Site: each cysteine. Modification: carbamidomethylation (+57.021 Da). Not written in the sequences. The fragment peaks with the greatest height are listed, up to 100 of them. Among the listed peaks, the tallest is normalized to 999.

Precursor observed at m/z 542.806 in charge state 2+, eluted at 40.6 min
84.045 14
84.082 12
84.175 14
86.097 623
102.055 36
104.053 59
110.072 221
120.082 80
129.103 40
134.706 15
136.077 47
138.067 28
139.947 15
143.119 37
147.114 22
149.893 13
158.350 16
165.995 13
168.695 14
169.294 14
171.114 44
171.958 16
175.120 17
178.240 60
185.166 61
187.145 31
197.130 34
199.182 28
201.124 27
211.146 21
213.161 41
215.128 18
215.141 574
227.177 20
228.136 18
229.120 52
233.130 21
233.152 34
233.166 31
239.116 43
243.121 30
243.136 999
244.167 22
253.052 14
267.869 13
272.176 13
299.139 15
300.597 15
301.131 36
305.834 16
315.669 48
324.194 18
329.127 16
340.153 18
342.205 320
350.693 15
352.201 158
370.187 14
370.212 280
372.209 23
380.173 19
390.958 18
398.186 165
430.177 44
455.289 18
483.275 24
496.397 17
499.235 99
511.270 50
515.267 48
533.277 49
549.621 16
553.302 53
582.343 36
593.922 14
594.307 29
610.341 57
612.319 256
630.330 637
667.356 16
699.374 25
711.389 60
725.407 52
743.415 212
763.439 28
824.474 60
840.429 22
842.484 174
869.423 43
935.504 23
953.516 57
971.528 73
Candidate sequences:
  IEVLPYHTL - 0.99
Monoisotopic mass: 1083.5964 Da | Explained intensity: 80% | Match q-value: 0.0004
Fragment matches: imm. E-H2O (84.045), imm. L/I (86.097), imm. E (102.055), imm. H (110.072), imm. Y (136.077), int VL-CO (185.166), int EV-CO (201.124), int LP (211.146), int VL (213.161), a_2+ (215.141), int EV (229.120), y_2+ (233.152), int HT (239.116), b_2+ (243.136), int YH (301.131), y_5++ (315.669), b_3-H2O+ (324.194), b_3+ (342.205), y_3-H2O+ (352.201), y_3+ (370.212), y_6++ (372.209), int PYH (398.186), b_4+ (455.289), int PYHT (499.235), int LPYH (511.270), y_4-H2O+ (515.267), y_4+ (533.277), y_5-H2O+ (612.319), y_5+ (630.330), y_6-H2O+ (725.407), y_6+ (743.415), y_7-H2O+ (824.474), y_7+ (842.484), b_8-H2O+ (935.504), b_8+ (953.516), y_8+ (971.528)

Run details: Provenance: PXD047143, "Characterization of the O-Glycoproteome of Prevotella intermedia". Organism: Prevotella intermedia ATCC 25611 = DSM 20706. The digesting enzyme was trypsin. Which instrument and fragmentation? Orbitrap Fusion Lumos and HCD.